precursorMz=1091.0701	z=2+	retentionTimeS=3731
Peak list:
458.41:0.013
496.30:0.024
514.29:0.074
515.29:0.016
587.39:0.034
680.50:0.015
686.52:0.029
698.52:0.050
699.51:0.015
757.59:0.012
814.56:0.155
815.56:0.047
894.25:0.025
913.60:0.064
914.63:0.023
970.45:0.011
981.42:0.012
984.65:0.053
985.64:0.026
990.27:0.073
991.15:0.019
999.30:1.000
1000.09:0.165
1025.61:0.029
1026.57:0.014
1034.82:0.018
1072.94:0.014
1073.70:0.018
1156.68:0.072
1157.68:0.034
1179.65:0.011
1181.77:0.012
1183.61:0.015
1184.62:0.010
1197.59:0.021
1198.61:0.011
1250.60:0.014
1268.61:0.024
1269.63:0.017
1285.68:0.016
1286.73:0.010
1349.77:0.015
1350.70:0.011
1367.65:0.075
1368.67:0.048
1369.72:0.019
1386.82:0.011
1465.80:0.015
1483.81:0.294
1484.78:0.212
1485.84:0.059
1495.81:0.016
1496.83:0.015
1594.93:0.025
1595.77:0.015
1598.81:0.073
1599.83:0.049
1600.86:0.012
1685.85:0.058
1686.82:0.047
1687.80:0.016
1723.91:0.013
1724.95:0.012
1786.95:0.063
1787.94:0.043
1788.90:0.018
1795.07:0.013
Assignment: LAPITSDPTEATAVGAVEASFK[+6.0201] (99%)
Matched intensity: 80% | Cleavages seen: 12 of 21 | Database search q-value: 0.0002 | Observed mass: 2180.126 Da | Order not fixed by the main ion series: L1-A2, P3-I4, P8-E10, A11-T12, G15-A16, A19-K22
Matched peaks: 496.30 (b5) | 587.39 (y5) | 686.52 (y6) | 698.52 (b7) | 699.51 (b7 iso1) | 814.56 (y8) | 815.56 (y8 iso1) | 894.25 (y18++) | 913.60 (y9) | 914.63 (y9 iso1) | 984.65 (y10) | 985.64 (y10 iso1) | 990.27 (y20-H2O++) | 999.30 (y20++) | 1025.61 (b10) | 1026.57 (b10 iso1) | 1156.68 (y12) | 1157.68 (y12 iso1) | 1197.59 (b12) | 1198.61 (b12 iso1) | 1367.65 (b14) | 1368.67 (b14 iso1) | 1483.81 (y15) | 1484.78 (y15 iso1) | 1495.81 (b16) | 1496.83 (b16 iso1) | 1594.93 (b17) | 1595.77 (b17 iso1) | 1598.81 (y16) | 1599.83 (y16 iso1) | 1685.85 (y17) | 1686.82 (y17 iso1) | 1723.91 (b18) | 1724.95 (b18 iso1) | 1786.95 (y18) | 1787.94 (y18 iso1)

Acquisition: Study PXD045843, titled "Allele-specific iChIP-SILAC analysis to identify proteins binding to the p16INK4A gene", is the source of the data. The origin of the sample is Homo sapiens. The sample: strain: HCT116; material: cells; treatment: anti-FLAG immunoprecipitation (iChIP of p16INK4A locus). Enzyme: trypsin. The instrument was LTQ Orbitrap Velos, and the fragmentation method was CID. The fragment scans are low resolution (about ±0.5 m/z).